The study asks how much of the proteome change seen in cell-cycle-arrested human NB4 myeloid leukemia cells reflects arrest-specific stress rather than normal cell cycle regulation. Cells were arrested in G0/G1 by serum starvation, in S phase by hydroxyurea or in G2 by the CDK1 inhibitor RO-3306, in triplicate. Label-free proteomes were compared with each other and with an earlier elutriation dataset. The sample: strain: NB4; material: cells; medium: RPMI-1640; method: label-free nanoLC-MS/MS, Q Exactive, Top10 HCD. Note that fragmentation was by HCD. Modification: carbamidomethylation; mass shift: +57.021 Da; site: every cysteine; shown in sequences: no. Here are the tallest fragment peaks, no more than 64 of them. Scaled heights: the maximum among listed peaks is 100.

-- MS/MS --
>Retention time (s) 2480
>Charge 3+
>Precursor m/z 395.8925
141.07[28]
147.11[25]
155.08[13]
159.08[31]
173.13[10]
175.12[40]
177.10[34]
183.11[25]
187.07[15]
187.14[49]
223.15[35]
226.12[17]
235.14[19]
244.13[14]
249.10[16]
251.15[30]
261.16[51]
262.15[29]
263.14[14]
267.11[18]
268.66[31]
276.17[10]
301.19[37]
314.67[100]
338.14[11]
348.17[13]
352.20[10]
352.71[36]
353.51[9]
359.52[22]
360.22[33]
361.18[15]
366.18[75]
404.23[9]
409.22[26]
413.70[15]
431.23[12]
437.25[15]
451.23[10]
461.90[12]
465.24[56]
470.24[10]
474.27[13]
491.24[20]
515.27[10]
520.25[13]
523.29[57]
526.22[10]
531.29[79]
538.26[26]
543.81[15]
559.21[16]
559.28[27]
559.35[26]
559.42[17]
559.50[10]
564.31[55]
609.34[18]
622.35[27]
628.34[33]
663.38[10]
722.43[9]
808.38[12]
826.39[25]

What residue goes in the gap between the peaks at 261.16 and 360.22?
Between the peaks lies a gap of 99.06, matching valine (V), for which the residue mass is 99.07.

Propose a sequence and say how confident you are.
VEHVVVYVNK
Estimated probability: 99%

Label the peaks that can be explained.
366.18 is b3; 523.29 is y4; 465.24 is b4; 564.31 is b5; 261.16 is y2; 360.22 is y3; 262.15 is y4^2; 622.35 is y5; 147.11 is y1; 437.25 is a4; 244.13 is y2-NH3; 348.17 is b3-H2O; 663.38 is b6